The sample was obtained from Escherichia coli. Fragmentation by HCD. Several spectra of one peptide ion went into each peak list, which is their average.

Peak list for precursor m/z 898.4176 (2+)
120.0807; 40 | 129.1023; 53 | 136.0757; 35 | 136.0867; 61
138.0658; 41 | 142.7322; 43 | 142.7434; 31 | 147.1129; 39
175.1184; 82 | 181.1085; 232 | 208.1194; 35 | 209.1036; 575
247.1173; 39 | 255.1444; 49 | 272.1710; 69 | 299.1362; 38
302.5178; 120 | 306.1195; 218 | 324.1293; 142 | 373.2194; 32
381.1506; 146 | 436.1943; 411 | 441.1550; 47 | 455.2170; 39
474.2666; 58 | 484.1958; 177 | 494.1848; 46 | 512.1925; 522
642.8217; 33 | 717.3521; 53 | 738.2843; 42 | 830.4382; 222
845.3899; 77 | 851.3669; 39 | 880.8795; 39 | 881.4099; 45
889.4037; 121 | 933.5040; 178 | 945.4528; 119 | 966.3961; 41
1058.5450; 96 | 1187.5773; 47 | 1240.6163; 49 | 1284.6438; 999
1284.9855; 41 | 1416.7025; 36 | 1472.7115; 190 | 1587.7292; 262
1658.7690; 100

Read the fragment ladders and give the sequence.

Precursor m/z 898.4176 at 2+ works out to 1794.821 Da neutral mass.

y series, C-terminal residue first, counted from water plus a proton (19.018):
y1 175.1184: +156.1006 = R
y2 272.1710: +97.0526 = P
y3 373.2194: +101.0484 = T
y4 474.2666: +101.0472 = T
y6 717.3521: +243.0855 = possibly D + Q, or E + N, or G + W
y7 830.4382: +113.0861 = L/I
y8 945.4528: +115.0146 = D
y9 1058.5450: +113.0922 = L/I
y10 1187.5773: +129.0323 = E
y11 1284.6438: +97.0665 = P
y13 1472.7115: +188.0677 = possibly G + M, or S + T
y14 1587.7292: +115.0177 = D
y15 1658.7690: +71.0398 = A
What is left from the last y ion to MH+: 137.06 = H

b series, reading in from the N-terminus, initial value a proton (1.007):
b2 209.1036: +208.0963 = possibly A + H
b3 324.1293: +115.0257 = D
b4 381.1506: +57.0213 = G
b5 512.1925: +131.0419 = M
b7 738.2843: +226.0918 = possibly E + P
b8 851.3669: +113.0826 = L/I
b9 966.3961: +115.0292 = D

Partial sequence: HADGMPELDL[243.0855 Da]TTPR. L stands for leucine or isoleucine, which have the same mass.

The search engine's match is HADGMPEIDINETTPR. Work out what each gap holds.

243.0855 = NE (calculated 243.086)
Calculated mass 1794.821 Da; observed 1794.821 Da.

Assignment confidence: 0.99
Ions assigned: 175.1184: y1; 272.1710: y2; 373.2194: y3; 474.2666: y4; 717.3521: y6; 830.4382: y7; 945.4528: y8; 1058.5450: y9; 1187.5773: y10; 1284.6438: y11; 642.8217: y11^2+; 1472.7115: y13; 1587.7292: y14; 1658.7690: y15; 209.1036: b2; 324.1293: b3; 381.1506: b4; 512.1925: b5; 738.2843: b7; 851.3669: b8; 966.3961: b9; 255.1444: y2-NH3; 306.1195: b3-H2O; 494.1848: b5-H2O; 181.1085: a2; 484.1958: a5; 889.4037: p-H2O^2+; 455.2170: internal PEID